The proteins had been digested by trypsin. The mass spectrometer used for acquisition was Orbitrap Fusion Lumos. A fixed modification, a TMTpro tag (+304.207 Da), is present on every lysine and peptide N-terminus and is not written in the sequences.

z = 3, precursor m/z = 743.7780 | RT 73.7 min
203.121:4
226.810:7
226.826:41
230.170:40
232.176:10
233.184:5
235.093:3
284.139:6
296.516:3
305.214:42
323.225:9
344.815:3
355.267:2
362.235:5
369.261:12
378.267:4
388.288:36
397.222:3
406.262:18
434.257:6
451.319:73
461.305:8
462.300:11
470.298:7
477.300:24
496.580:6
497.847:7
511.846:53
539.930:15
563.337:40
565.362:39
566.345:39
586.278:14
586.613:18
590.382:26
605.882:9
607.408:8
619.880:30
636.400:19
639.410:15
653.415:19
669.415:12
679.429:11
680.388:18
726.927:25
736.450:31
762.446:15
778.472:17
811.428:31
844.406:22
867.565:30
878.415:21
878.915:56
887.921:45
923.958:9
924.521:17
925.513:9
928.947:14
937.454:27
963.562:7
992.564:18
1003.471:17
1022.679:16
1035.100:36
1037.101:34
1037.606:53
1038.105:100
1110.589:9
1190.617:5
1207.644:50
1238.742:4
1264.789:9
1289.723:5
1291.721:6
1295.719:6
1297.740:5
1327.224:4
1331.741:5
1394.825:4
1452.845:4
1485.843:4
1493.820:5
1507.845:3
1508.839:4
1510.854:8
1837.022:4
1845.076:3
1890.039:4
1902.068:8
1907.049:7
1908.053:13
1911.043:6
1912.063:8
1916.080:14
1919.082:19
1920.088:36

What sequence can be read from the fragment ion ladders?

The precursor appears at m/z 743.7780 with charge 3+; its neutral mass is 2228.312 Da.

y series, C-terminal residue first, counted from water plus a proton (19.018):
y1 451.319: +432.301 = K(+304.21)
y2 565.362: +114.043 = N
y3 680.388: +115.026 = D
y4 811.428: +131.040 = M
y5 924.521: +113.093 = L/I
y6 1110.589: +186.068 = W
y7 1207.644: +97.055 = P
The last y ion falls 1021.68 short of MH+, which corresponds to a gap, not read here

b series, read from the N-terminus, starting from a proton (1.007):
b1 406.262: +405.255 = T with the terminal +304.21
b2 477.300: +71.038 = A
b3 590.382: +113.082 = L/I
b4 1022.679: +432.297 = K(+304.21)

Peptide match TAIKPWLMDNK; calc. mass 2228.317 Da. Caveat: nothing in these steps tells L from I.

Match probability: 0.99
Fragment ions: 451.32 y1+, 565.36 y2+, 680.39 y3+, 811.43 y4+, 924.52 y5+, 1110.59 y6+, 1207.64 y7+, 406.26 b1+, 477.30 b2+, 590.38 b3+, 1022.68 b4+, 511.85 b4++, 653.42 b6++, 1190.62 y7-NH3+, 378.27 a1+, 397.22 int(PWL), 305.21 cleaved tag